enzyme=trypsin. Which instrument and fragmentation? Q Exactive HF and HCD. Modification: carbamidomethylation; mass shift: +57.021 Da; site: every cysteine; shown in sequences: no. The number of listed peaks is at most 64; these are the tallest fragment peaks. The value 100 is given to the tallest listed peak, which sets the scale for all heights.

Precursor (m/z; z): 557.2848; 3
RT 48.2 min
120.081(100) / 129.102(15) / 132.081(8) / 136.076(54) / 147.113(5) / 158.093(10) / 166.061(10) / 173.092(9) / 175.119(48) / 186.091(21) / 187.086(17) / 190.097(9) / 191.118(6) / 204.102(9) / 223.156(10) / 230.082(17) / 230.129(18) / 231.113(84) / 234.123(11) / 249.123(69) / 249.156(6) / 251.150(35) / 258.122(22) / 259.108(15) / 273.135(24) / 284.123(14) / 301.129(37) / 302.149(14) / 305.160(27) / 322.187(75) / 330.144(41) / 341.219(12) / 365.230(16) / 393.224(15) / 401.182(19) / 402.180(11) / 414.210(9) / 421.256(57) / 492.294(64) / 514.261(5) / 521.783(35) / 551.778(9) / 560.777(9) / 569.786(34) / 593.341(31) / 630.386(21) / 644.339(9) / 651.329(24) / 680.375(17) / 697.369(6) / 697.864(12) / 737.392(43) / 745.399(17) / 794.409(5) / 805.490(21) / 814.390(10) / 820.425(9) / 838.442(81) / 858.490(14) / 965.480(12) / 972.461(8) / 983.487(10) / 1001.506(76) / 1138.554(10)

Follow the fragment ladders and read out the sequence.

The neutral mass of the precursor (m/z 557.2848, 3+) is 1668.833 Da.

Starting from water plus a proton (19.018), the y series reads from the C-terminus:
y1 175.119: +156.101 = R
y2 322.187: +147.068 = F
y3 421.256: +99.069 = V
y4 492.294: +71.038 = A
y5 593.341: +101.047 = T
y6 680.375: +87.034 = S
y7 737.392: +57.017 = G
y8 838.442: +101.050 = T
y9 1001.506: +163.064 = Y
y10 1138.554: +137.048 = H
Last y -> MH+ (whole peptide): 531.29 = unidentified residues

That gives <gap 531.29>HYTGSTAVFR; these steps do not settle the rest.

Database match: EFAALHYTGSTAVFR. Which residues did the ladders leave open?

531.29 = EFAAL (calculated 531.269)
Whole peptide: calculated 1668.826 Da, measured 1668.833.

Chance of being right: 99%
Assigned peaks:
120.081 → immonium F
136.076 → immonium Y
158.093 → y1-NH3
173.092 → internal TA
175.119 → y1
223.156 → internal LH-CO
249.123 → a2
251.150 → internal LH
259.108 → b2-H2O
273.135 → internal HY-CO
301.129 → internal HY
305.160 → y2-NH3
322.187 → y2
330.144 → b3-H2O
393.224 → internal AALH
401.182 → b4-H2O
402.180 → internal HYT
421.256 → y3
492.294 → y4
514.261 → b5-H2O
560.777 → y10-H2O++
569.786 → y10++
593.341 → y5
651.329 → b6-H2O
680.375 → y6
697.369 → y13++
737.392 → y7
814.390 → b7-H2O
820.425 → y8-H2O
838.442 → y8
972.461 → b9-H2O
983.487 → y9-H2O
1001.506 → y9
1138.554 → y10